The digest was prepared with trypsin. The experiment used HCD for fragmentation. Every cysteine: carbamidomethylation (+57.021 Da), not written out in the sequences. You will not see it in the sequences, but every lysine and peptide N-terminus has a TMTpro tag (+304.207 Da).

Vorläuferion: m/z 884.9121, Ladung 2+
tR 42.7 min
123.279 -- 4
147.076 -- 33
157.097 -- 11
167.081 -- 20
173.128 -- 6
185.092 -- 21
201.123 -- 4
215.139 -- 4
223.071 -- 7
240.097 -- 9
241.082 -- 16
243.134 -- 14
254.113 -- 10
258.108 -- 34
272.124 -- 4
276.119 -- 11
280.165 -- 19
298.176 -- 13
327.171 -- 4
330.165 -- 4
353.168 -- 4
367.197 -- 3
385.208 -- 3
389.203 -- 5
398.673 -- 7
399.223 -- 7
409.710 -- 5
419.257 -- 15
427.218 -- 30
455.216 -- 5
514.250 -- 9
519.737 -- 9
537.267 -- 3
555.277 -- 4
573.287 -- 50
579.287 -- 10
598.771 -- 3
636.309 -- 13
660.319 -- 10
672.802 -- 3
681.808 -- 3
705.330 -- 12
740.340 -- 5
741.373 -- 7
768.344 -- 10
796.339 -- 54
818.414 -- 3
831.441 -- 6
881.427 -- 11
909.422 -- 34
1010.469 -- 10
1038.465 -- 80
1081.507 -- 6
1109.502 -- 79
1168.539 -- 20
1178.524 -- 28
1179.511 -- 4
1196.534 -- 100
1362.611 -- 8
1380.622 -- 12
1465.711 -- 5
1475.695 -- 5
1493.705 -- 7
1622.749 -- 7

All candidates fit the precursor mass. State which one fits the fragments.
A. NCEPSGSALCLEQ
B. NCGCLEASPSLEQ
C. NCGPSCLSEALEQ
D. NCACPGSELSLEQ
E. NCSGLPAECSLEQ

The answer is B.

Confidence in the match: very high, 99%
Identified fragments:
y1 147.076
y2 276.119
y3 389.203
y5 573.287
y6 660.319
b1 419.257
b2 579.287
b3 636.309
b4 796.339
b5 909.422
b6 1038.465
b7 1109.502
b8 1196.534
b10 1380.622
b11 1493.705
b12 1622.749
y2-H2O 258.108
y5-H2O 555.277
b8-H2O 1178.524
b8-NH3 1179.511
b10-H2O 1362.611
b11-H2O 1475.695
a4 768.344
a5 881.427
a6 1010.469
a7 1081.507
a8 1168.539
a11 1465.711
internal SP-CO 157.097
internal SP-H2O 167.081
internal SL-CO 173.128
internal SP 185.092
internal SL 201.123
internal LE-CO 215.139
internal LE 243.134
internal SPS-H2O 254.113
internal SPS 272.124
internal PSL-H2O 280.165
internal PSL 298.176
internal SLE 330.165
internal SPSL 385.208
internal PSLE 427.218